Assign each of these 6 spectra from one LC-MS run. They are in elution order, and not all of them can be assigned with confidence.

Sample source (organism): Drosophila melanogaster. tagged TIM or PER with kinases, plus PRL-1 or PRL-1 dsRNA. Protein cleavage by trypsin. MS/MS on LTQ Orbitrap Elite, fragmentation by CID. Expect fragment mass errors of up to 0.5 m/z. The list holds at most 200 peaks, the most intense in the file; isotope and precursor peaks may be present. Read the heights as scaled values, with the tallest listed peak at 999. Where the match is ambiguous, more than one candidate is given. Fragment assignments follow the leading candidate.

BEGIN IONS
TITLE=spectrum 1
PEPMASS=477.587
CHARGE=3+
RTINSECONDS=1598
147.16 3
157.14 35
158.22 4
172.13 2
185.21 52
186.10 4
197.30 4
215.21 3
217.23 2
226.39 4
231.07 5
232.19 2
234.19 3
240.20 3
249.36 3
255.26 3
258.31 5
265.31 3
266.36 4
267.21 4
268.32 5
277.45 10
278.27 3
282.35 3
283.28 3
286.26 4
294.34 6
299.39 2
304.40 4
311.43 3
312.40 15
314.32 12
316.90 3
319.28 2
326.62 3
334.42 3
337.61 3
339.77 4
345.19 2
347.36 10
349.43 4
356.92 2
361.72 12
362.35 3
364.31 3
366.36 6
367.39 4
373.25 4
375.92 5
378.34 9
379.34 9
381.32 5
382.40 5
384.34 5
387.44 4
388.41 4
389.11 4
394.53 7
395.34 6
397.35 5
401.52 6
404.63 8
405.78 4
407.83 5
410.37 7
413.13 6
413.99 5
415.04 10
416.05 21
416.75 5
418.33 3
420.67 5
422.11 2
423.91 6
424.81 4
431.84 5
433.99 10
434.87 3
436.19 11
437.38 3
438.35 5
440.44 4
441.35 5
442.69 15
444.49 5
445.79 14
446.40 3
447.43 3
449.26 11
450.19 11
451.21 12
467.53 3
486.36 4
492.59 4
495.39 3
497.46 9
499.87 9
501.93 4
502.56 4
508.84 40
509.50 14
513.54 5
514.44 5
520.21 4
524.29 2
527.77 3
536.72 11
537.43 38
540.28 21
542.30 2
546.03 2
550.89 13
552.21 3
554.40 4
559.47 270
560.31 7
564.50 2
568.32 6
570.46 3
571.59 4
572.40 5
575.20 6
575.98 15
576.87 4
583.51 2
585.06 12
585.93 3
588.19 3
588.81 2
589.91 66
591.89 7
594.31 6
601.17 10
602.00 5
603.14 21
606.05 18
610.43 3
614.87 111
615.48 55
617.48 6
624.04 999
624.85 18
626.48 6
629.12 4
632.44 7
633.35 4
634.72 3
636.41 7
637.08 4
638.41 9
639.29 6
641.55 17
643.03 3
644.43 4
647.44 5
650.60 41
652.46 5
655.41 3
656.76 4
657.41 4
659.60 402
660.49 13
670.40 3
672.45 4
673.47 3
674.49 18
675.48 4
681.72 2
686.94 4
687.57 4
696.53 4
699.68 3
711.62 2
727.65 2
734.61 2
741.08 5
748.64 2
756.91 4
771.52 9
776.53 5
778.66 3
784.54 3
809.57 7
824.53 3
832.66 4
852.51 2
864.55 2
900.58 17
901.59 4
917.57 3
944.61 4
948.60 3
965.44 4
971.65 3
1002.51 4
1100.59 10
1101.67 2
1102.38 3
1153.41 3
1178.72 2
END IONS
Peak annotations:
- a2, 157.14
- b2, 185.21
- y7++, 416.05
- y9++, 508.84
- y10++, 559.47
- y11-H2O++, 614.87
- y11++, 624.04
- y12-H2O++, 650.60
- y12++, 659.60
ID: LAETVSRPS[Formyl]DTVK
ID confidence: leaning
Lower-ranked matches: LAETVS[Formyl]RPSDTVK [doubtful]; LAETVSRPSDT[Formyl]VK [doubtful]
From protein: Period circadian protein (per, P07663)
Organism: Drosophila melanogaster

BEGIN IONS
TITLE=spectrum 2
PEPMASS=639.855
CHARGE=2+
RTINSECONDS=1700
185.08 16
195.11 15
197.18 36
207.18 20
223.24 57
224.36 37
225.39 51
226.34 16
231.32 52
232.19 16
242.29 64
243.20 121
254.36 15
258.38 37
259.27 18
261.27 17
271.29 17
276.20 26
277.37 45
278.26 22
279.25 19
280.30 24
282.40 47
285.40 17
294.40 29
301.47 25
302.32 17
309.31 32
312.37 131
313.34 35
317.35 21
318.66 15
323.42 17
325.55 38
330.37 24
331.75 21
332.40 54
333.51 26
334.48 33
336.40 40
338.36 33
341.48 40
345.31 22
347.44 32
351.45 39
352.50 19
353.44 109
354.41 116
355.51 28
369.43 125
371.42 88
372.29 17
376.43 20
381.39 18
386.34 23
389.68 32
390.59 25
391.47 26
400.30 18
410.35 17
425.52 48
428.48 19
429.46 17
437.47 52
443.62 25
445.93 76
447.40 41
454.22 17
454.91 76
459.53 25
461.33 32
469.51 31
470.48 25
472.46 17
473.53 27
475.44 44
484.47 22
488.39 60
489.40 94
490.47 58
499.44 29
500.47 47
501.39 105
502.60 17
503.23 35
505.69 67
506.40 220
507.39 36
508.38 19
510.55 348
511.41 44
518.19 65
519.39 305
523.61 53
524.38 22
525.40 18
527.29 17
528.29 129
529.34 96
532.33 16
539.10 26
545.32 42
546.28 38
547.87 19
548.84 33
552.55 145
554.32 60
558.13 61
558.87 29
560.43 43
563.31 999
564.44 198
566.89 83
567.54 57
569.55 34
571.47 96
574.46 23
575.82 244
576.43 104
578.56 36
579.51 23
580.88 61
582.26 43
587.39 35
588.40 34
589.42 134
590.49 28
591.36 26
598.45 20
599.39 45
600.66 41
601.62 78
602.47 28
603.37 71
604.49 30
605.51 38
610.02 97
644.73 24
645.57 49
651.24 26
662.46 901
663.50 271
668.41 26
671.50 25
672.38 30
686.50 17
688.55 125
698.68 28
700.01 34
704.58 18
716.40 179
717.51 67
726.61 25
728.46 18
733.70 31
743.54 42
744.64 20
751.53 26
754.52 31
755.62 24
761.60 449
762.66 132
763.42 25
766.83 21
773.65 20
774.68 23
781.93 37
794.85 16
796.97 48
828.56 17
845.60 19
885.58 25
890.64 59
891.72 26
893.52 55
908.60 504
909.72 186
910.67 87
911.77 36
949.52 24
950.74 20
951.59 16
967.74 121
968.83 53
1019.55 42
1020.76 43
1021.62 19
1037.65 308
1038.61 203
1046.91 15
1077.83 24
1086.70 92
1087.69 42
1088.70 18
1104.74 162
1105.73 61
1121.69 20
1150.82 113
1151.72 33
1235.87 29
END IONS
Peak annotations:
- b2, 242.29
- b3-H2O, 353.44
- b3-NH3, 354.41
- b3-NH3 13C, 355.51
- y2, 369.43
- b3, 371.42
- b3 13C, 372.29
- y3-H2O, 488.39
- y3-NH3, 489.40
- b4-H2O, 500.47
- b4-NH3, 501.39
- y3, 506.40
- y3 13C, 507.39
- y8-H2O++, 510.55
- y8++, 519.39
- y4, 563.31
- y4 13C, 564.44
- y9-H2O++, 566.89
- y5, 662.46
- y5 13C, 663.50
- a6, 688.55
- b6, 716.40
- b6 13C, 717.51
- y6, 761.60
- y6 13C, 762.66
- b7, 773.65
- y7, 908.60
- y7 13C, 909.72
- b8, 910.67
- b8 13C, 911.77
- y8, 1037.65
- y8 13C, 1038.61
- b9-H2O, 1086.70
- b9, 1104.74
- b9 13C, 1105.73
- y9, 1150.82
- y9 13C, 1151.72
ID: KLEFVVGHH[Carbamidomethyl]R
ID confidence: tentative
Lower-ranked matches: KLEFVVGH[Carbamidomethyl]HR [doubtful]

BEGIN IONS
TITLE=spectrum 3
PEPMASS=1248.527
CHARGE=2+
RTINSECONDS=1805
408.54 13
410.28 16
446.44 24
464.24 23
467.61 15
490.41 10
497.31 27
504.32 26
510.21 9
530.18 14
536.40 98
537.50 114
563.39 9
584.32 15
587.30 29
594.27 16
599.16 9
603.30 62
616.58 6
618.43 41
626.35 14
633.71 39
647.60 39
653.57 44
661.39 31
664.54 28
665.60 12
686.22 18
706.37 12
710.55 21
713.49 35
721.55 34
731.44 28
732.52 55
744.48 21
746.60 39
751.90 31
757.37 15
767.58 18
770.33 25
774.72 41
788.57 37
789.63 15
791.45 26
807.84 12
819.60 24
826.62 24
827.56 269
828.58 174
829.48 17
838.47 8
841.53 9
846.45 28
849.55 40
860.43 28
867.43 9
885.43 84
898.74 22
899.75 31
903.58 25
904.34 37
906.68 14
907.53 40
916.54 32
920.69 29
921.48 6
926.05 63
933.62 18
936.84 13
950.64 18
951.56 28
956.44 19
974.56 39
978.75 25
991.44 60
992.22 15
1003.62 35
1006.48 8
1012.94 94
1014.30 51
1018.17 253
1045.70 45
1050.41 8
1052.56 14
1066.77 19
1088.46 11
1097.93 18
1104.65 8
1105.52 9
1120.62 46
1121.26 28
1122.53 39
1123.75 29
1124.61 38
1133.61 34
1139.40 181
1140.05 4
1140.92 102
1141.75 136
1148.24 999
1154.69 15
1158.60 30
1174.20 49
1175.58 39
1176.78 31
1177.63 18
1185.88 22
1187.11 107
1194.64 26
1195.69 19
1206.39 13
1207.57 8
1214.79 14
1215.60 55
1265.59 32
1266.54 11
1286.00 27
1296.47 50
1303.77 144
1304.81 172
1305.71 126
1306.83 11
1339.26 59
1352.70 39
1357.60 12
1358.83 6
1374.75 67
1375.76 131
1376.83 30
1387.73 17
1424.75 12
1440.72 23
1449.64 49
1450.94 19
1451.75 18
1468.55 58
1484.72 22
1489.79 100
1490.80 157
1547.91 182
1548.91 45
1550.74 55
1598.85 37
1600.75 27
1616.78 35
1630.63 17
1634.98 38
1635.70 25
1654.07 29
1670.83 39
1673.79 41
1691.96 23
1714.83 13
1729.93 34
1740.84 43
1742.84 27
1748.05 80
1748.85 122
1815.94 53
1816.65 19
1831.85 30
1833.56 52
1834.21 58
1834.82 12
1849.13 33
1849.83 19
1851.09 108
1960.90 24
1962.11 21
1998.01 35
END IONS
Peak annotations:
- y6, 536.40
- y7, 664.54
- y7 13C, 665.60
- a7, 721.55
- b7-H2O, 731.44
- b7-NH3, 732.52
- b8-H2O, 788.57
- b8-H2O 13C, 789.63
- y8, 827.56
- y8 13C, 828.58
- b9-NH3, 846.45
- b12, 1122.53
- b13-H2O, 1175.58
- b13-H2O 13C, 1176.78
- y12, 1303.77
- y13, 1374.75
- b15, 1484.72
- y14, 1489.79
- b16, 1598.85
- y18-H2O, 1729.93
- y18, 1748.05
- b18-NH3, 1815.94
- b19, 1960.90
ID: SDPYGQTGGSGN[Deamidated]AYQNAYQSSGASK
ID confidence: tentative
Lower-ranked matches: SDPYGQTGGSGNAYQ[Deamidated]NAYQSSGASK [doubtful]; SDPYGQTGGSGNAYQN[Deamidated]AYQSSGASK [doubtful]

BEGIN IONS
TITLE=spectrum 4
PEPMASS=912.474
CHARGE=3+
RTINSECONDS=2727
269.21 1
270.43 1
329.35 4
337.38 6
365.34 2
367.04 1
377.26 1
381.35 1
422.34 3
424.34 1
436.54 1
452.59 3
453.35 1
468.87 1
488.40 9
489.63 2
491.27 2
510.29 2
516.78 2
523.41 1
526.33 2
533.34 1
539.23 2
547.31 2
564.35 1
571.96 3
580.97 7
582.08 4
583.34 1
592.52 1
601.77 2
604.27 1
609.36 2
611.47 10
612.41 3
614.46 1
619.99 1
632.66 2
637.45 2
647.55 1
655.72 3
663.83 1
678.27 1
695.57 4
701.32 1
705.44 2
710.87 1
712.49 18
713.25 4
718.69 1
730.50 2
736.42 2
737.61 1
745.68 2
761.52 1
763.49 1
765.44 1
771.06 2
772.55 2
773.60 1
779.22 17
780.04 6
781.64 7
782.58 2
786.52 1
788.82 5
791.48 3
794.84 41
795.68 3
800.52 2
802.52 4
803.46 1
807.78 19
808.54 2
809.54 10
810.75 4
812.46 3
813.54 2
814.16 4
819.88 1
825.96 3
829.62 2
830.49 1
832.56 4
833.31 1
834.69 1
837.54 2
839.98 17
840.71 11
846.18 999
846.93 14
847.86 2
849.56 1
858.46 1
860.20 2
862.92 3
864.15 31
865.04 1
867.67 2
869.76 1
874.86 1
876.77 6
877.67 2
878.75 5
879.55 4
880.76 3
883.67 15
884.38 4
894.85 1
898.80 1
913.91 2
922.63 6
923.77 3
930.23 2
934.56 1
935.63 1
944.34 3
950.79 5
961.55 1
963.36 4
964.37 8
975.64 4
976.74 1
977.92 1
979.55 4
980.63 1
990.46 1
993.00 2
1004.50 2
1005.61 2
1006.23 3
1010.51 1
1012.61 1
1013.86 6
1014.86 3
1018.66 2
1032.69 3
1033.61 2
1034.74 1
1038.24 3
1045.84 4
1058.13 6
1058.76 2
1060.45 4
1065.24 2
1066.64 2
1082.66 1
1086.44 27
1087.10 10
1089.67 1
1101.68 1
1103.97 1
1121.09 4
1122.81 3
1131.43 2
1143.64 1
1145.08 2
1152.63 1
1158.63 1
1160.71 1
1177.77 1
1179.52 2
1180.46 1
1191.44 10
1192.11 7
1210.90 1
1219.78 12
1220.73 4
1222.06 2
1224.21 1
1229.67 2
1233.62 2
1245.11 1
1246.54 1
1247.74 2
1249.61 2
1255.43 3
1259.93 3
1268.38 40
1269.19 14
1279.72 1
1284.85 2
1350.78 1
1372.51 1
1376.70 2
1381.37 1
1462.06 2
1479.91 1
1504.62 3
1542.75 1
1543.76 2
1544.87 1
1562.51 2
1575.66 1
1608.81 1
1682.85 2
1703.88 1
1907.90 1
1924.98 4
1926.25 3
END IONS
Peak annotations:
- y25+++, 794.84
- y27+++, 846.18
- y18++, 864.15
- y23++, 1086.44
- y27++, 1268.38
ID: SLPGPIGSQGDIGPP[Oxidation]GEQGPPGLPGKPGR
ID confidence: doubtful
Lower-ranked matches: SLPGPIGSQGDIGPPGEQGPP[Oxidation]GLPGKPGR [doubtful]; SLPGPIGSQGDIGPPGEQGPPGLP[Oxidation]GKPGR [doubtful]; SLPGPIGSQGDIGPPGEQGPPGLPGKP[Oxidation]GR [doubtful]

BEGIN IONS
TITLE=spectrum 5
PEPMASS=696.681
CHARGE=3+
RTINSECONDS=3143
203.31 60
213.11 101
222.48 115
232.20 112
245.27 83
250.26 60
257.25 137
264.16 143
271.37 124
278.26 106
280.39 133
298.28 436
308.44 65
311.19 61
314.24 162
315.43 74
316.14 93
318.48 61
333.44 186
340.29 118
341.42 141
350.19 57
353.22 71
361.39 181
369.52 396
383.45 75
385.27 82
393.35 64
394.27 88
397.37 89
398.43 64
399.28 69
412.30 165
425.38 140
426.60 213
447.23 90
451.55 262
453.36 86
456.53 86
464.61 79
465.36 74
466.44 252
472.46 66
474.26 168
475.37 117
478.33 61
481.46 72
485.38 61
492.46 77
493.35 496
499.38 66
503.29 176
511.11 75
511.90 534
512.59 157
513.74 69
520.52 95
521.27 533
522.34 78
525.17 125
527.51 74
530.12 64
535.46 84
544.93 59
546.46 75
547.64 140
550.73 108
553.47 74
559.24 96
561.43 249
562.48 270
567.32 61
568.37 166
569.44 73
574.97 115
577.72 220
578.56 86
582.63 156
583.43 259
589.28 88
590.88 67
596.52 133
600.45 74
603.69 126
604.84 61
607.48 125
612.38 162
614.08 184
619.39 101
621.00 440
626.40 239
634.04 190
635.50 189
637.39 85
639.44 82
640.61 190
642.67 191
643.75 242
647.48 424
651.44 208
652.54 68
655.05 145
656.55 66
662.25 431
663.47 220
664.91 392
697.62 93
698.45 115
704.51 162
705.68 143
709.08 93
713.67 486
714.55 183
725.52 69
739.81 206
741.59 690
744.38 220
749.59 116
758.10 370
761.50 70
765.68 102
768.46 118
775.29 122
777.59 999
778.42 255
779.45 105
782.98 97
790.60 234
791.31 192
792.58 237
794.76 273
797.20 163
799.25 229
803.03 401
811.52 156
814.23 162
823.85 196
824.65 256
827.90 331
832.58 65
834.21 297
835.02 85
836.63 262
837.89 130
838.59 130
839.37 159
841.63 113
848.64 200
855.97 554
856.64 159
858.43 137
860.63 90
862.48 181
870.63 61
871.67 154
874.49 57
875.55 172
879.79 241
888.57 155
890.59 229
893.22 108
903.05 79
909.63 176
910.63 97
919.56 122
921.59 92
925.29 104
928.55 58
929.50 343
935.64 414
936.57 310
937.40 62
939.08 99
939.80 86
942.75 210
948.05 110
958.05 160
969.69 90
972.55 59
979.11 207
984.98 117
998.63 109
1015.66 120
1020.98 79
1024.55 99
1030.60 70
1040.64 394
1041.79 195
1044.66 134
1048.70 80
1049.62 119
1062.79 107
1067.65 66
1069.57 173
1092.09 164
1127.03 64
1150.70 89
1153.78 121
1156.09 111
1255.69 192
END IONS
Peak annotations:
- y2, 232.20
- b4, 314.24
- b5-H2O, 353.22
- y3, 361.39
- y4, 474.26
- b7, 499.38
- b12-H2O++, 511.90
- y5, 561.43
- b13++, 577.72
- b14++, 621.00
- b15-H2O++, 647.48
- b15++, 656.55
- y6, 662.25
- y7, 777.59
- y7 13C, 778.42
- y8, 848.64
- y9, 935.64
- y9 13C, 936.57
- y10-H2O, 1030.60
- b12, 1040.64
- b12 13C, 1041.79
- y10, 1048.70
- b13, 1153.78
ID: GAGQGAGQAQTLISAS[Formyl]TSLEGR
ID confidence: tentative

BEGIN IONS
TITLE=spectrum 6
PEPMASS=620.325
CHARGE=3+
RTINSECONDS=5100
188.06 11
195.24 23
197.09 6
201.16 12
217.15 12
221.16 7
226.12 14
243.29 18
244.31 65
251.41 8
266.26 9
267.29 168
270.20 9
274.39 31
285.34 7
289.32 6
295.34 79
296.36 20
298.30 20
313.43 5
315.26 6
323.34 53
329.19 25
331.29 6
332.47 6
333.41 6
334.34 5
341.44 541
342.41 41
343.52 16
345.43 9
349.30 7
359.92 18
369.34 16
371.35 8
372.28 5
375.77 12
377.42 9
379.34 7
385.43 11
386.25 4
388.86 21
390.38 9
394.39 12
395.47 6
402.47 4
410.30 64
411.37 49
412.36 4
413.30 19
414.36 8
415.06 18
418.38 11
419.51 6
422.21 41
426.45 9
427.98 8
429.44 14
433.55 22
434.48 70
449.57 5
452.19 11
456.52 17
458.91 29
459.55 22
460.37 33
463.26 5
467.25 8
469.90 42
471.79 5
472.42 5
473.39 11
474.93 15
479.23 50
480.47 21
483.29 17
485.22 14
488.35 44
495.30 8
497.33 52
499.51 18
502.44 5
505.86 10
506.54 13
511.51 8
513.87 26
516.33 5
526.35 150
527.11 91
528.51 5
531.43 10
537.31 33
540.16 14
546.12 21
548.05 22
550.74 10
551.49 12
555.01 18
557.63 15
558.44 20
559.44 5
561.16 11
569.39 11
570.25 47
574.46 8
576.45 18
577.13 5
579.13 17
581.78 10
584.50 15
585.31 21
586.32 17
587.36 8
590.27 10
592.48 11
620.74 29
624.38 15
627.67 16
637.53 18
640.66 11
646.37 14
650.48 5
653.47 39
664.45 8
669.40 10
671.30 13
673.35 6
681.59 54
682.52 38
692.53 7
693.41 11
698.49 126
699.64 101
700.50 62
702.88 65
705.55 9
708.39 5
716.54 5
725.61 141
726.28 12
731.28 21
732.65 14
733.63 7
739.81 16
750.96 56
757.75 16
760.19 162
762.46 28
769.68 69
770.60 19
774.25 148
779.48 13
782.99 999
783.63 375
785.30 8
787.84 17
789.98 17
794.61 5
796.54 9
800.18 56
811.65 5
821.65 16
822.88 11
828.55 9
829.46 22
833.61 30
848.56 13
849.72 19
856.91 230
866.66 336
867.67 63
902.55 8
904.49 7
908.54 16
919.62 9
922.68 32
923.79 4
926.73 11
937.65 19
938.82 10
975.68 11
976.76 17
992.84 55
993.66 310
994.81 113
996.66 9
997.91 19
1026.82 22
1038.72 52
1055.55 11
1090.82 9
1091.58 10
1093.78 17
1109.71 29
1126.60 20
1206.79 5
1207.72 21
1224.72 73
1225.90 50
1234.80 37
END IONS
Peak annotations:
- y2, 244.31
- a2, 267.29
- b2, 295.34
- y3-H2O, 323.34
- y3, 341.44
- b3, 410.30
- b4, 497.33
- b10++, 546.12
- y6, 698.49
- y14++, 725.61
- b14++, 760.19
- y7, 769.68
- y7 13C, 770.60
- y15-H2O++, 774.25
- y15++, 782.99
- y16++ or b16++, 856.91
- y8, 866.66
- y8 13C, 867.67
- b8, 922.68
- b8 13C, 923.79
- b9, 993.66
- b9 13C, 994.81
- y10, 1038.72
- y12, 1234.80
ID: FFN[Deamidated]SKPVTAPAELDPPK
ID confidence: fairly confident
Modified residues: deamidation on N3
Calculated monoisotopic mass: 1857.9513 Da
From protein: Period circadian protein (per, P07663)
Organism: Drosophila melanogaster
Residues the ladder does not order: P6-V7, E12-D14, P16-K17